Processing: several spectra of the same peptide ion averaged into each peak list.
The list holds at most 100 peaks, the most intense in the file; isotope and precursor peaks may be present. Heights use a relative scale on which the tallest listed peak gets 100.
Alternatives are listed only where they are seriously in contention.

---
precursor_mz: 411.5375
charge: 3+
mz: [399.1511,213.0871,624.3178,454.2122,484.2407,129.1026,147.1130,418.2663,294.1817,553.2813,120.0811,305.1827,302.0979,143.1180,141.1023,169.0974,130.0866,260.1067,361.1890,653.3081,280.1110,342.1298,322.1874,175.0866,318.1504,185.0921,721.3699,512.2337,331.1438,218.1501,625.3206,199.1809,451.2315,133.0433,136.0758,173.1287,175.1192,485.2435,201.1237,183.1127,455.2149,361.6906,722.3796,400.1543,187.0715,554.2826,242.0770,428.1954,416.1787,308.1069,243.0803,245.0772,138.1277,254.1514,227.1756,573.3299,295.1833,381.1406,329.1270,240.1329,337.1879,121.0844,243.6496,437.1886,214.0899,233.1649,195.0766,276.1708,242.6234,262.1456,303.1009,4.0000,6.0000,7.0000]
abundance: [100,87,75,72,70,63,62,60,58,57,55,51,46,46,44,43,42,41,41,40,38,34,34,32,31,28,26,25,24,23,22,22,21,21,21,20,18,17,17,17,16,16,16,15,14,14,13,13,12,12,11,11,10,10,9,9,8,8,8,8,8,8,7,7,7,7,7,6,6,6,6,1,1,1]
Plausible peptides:
1. PDEGIPAVC(cam)FK | confident
Bonds covered: 9 of 10 | Residues whose order the peaks leave open: P1-D2
Peak labels: 120.0811 immonium F, 121.0844 immonium F iso1, 129.1026 y1-H2O+, 130.0866 y1-NH3+, 133.0433 immonium C(cam), 141.1023 internal PA-CO, 147.1130 y1+, 169.0974 internal PA, 185.0921 a2+, 187.0715 internal EG, 195.0766 b2-H2O+, 213.0871 b2+, 214.0899 b2+ iso1, 245.0772 internal DE, 260.1067 internal VC(cam), 276.1708 y2-H2O+, 280.1110 internal C(cam)F-CO, 294.1817 y2+, 295.1833 y2+ iso1, 302.0979 internal DEG, 303.1009 internal DEG iso1, 308.1069 internal C(cam)F, 331.1438 internal AVC(cam), 342.1298 b3+, 361.1890 y6++, 361.6906 y6++ iso1, 381.1406 b4-H2O+, 399.1511 b4+, 400.1543 b4+ iso1, 428.1954 internal PAVC(cam), 437.1886 y3-NH3+, 454.2122 y3+, 455.2149 y3+ iso1, 484.2407 a5+, 485.2435 a5+ iso1, 512.2337 b5+, 553.2813 y4+, 554.2826 y4+ iso1, 624.3178 y5+, 625.3206 y5+ iso1, 721.3699 y6+, 722.3796 y6+ iso1

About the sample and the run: The sample was taken from Escherichia coli. The data were collected using HCD fragmentation.